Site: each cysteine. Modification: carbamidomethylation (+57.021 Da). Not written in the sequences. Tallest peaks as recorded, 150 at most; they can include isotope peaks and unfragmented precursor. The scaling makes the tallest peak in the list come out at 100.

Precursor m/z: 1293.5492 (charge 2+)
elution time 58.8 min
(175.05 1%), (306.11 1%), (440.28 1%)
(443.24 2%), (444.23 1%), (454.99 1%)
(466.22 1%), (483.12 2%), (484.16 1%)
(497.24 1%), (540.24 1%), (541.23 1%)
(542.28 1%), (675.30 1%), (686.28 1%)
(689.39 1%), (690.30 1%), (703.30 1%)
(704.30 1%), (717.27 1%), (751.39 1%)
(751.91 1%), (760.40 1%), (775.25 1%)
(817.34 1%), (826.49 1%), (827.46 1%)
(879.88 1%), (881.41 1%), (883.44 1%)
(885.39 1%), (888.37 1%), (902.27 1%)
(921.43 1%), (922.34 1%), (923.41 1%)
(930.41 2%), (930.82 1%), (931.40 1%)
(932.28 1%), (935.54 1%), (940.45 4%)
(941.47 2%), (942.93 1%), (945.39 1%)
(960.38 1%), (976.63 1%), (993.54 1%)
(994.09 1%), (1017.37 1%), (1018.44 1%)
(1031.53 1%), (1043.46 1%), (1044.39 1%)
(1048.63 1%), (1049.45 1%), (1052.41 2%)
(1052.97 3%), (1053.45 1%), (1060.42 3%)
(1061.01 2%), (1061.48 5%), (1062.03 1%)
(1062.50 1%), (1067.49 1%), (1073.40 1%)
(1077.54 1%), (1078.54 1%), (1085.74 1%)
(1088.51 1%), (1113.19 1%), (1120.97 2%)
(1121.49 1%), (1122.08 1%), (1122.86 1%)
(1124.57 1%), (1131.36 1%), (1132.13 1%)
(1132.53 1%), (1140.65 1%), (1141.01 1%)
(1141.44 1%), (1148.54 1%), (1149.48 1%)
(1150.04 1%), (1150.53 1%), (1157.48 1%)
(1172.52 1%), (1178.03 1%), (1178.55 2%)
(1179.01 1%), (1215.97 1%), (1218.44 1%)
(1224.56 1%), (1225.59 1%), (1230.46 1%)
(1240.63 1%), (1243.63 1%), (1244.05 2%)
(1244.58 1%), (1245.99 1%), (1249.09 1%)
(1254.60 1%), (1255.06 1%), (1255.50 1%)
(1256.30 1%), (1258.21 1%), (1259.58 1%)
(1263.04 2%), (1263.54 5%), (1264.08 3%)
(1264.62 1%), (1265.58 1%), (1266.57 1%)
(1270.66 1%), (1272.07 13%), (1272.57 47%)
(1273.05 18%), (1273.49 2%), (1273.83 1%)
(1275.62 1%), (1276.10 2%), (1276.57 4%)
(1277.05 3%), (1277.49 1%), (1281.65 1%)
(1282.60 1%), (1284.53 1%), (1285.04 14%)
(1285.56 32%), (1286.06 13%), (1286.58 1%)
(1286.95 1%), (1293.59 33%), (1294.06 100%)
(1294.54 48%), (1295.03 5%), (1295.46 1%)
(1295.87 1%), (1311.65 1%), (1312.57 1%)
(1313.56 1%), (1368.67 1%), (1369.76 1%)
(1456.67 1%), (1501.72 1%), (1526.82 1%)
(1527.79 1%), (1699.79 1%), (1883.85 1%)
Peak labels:
m/z 175.05: y(1)
m/z 443.24: y(3)
m/z 542.28: y(4)
m/z 689.39: y(5)
m/z 883.44: y(7)
m/z 940.45: y(8)
m/z 1077.54: y(9)
m/z 1526.82: y(14)
m/z 1052.41: y(21)++
m/z 1120.97: y(22)++
m/z 1243.63: y(25)++
m/z 483.12: b(5)
m/z 703.30: b(7)
m/z 1060.42: b(12)
m/z 1263.54: y(11)-H2O
m/z 1284.53: prec-H2O++
m/z 444.23: y(3) isotope
m/z 484.16: b(5) isotope
m/z 690.30: y(5) isotope
m/z 704.30: b(7) isotope
m/z 941.47: y(8) isotope
m/z 1078.54: y(9) isotope
m/z 1527.79: y(14) isotope
Putative peptide: (carb)-GMGGHGYGGAGDASSGFHGGHFVHMR
Conf.: moderate, 80%
Observed mass: 2585.084 Da

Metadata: The specimen is from Homo sapiens. Digestion of the proteins employed trypsin. The fragmentation method was HCD, and the measurements were made on Orbitrap Fusion Lumos. Fragment masses are of low resolution, good to about 0.5 m/z.